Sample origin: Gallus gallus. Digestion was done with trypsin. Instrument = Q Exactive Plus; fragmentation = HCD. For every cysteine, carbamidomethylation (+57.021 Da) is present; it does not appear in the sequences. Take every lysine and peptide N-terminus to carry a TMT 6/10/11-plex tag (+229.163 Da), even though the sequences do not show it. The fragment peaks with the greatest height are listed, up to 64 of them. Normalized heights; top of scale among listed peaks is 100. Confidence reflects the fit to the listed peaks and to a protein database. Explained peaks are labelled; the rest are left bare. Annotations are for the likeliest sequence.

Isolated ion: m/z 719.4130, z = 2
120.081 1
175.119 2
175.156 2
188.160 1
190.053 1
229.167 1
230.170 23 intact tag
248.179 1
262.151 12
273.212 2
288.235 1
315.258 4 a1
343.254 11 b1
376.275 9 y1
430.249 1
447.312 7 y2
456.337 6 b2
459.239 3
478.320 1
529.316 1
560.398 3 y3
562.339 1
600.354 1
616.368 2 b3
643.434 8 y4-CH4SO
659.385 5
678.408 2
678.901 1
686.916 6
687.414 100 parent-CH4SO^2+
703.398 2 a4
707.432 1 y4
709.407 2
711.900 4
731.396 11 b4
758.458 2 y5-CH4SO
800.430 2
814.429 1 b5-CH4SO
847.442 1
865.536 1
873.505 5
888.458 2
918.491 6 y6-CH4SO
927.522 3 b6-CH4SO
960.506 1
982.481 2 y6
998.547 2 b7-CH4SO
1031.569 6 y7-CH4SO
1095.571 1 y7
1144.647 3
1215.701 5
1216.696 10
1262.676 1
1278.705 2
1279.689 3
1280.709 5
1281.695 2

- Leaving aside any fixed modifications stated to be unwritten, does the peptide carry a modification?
  Yes, the peptide is modified: oxidation on M5.

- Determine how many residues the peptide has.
  Peptide length = 8 residues.

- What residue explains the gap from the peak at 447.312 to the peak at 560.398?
  The separation is 113.086, consistent with leucine or isoleucine (L/I) at residue mass 113.084.

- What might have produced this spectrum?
  LLCDM[Oxidation]IAK, 99%

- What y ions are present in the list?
  y1, y2, y3, y4, y6 and y7.